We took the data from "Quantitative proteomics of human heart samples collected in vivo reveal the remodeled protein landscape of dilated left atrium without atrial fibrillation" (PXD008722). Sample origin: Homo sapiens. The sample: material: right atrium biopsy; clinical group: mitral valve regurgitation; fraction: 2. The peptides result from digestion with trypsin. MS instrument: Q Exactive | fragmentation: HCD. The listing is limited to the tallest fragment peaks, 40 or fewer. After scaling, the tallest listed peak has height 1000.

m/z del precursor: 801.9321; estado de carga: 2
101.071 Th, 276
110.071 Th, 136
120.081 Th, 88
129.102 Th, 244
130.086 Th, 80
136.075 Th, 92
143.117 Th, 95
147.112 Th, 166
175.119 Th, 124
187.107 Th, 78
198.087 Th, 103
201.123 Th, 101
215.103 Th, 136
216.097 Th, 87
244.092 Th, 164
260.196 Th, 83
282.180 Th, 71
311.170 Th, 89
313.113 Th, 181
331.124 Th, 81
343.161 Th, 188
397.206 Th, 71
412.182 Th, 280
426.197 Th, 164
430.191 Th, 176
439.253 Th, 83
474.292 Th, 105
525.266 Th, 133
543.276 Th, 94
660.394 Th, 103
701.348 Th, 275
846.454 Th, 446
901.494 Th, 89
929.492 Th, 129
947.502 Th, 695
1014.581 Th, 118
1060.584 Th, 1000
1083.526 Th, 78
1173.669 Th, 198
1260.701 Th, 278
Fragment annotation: 1060.584 y10, 947.502 y9, 846.454 y8, 412.182 b4-H2O, 1260.701 y12, 101.071 Imm-Q, 129.102 y1-H2O, 1173.669 y11, 343.161 b3, 313.113 DQS-H2O internal, 430.191 b4, 147.112 y1, 244.092 DQ internal, 215.103 b2, 525.266 b5-H2O, 929.492 y9-H2O, 474.292 y4, 198.087 QS-H2O internal, 660.394 y6, 201.123 SI internal, 543.276 b5, 216.097 QS internal, 260.196 y2, 331.124 DQS internal, 130.086 y1-NH3, 187.107 a2
Best candidate: VDQSILTGESVS[Formyl]VIK, probability 85%; else something else, probability 15%
PTMs: formylation on S12 | Formula: C69H119N17O26 | Mass error: -1.0 ppm | Stretches of unproven order: V1-D2, G8-E9, S10-V11, S12-V13